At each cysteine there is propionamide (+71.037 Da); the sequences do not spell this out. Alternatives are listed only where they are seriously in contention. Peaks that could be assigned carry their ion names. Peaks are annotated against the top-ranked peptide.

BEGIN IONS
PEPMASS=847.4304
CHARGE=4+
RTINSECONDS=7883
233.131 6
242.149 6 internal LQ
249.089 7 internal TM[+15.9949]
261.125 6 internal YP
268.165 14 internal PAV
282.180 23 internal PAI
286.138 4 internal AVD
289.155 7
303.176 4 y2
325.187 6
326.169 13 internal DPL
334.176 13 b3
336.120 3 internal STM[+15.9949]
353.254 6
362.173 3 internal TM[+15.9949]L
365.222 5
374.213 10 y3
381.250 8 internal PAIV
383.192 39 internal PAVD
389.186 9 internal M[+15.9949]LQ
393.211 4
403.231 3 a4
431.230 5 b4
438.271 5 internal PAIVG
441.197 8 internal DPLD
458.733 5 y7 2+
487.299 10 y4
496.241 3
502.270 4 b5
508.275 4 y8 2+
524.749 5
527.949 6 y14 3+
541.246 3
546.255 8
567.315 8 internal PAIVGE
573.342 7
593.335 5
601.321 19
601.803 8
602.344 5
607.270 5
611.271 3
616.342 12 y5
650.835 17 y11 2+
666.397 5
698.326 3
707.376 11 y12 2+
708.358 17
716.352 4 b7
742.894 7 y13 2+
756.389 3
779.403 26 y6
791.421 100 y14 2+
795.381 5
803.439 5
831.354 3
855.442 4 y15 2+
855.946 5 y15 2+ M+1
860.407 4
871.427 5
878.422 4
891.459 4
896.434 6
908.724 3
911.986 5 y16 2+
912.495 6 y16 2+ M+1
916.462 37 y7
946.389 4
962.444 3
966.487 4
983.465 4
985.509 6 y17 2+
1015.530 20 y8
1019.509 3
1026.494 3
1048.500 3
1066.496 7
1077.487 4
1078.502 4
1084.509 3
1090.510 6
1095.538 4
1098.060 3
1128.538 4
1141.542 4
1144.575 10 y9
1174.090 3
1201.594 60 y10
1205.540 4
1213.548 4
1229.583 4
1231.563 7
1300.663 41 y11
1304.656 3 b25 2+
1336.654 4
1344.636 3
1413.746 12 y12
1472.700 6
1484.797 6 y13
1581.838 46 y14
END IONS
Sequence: GIYPAVDPLDSTSTM[+15.9949]LQPAIVGEVHYEIAQR [99%]
Mods: oxidation on M15 | Chemical formula: C150H236N38O49S | Calculated monoisotopic mass: 3385.6864 Da | Share of listed intensity explained: 71% | Bond coverage: 20 of 30

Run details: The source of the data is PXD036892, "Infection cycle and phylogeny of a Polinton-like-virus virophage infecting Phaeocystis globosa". Conditions of this sample: method: Q Exactive HF. Enzyme used for proteolysis: trypsin. The experiment used HCD for fragmentation.